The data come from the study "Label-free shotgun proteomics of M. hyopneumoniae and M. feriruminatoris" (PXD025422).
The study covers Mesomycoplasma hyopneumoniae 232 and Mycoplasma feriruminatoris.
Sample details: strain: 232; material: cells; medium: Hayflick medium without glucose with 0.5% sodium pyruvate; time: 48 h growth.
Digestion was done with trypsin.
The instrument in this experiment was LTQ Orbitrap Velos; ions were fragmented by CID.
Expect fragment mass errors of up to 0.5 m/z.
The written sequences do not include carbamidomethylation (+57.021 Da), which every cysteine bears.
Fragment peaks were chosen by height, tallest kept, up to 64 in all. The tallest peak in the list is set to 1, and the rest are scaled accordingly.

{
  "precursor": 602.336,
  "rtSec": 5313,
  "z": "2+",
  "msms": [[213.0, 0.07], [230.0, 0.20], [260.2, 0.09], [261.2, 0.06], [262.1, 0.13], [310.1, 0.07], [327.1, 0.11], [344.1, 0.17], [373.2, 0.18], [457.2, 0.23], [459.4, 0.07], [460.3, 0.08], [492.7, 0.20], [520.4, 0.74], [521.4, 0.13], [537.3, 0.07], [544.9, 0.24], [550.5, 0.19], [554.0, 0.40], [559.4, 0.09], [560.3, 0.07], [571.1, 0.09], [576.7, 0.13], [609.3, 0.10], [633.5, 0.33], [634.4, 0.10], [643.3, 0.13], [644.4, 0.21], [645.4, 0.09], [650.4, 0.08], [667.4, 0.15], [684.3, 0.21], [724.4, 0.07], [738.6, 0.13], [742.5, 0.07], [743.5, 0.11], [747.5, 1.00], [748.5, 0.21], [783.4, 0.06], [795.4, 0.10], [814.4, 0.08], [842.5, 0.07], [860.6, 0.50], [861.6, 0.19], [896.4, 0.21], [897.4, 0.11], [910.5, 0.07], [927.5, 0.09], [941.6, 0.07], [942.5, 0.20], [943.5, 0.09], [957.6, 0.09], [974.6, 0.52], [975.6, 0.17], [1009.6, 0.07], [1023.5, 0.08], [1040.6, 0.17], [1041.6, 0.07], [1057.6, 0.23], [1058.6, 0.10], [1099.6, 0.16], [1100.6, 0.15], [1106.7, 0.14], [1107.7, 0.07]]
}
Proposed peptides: {"NDNLNIFLIK": 0.90}
Elemental formula: C55H90N14O16; Theoretical neutral mass: 1202.6659 Da; Share of listed intensity explained: 59%; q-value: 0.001; Protein: Uncharacterized protein (mhp366, Q600T8); Precursor neutral mass: 1202.657 Da
Fragment ions: 747.5 [y6] | 520.4 [y4] | 974.6 [y8] | 860.6 [y7] | 633.5 [y5] | 1057.6 [b9] | 457.2 [b4] | 684.3 [b6] | 748.5 [y6 iso1] | 230.0 [b2] | 861.6 [y7 iso1] | 373.2 [y3] | 1040.6 [b9-NH3] | 975.6 [y8 iso1] | 344.1 [b3] | 667.4 [b6-NH3] | 521.4 [y4 iso1] | 327.1 [b3-NH3] | 1058.6 [b9 iso1] | 634.4 [y5 iso1] | 571.1 [b5] | 260.2 [y2] | 927.5 [b8-NH3] | 957.6 [y8-NH3] | 814.4 [b7-NH3] | 842.5 [y7-H2O] | 213.0 [b2-NH3] | 1041.6 [b9-NH3 iso1]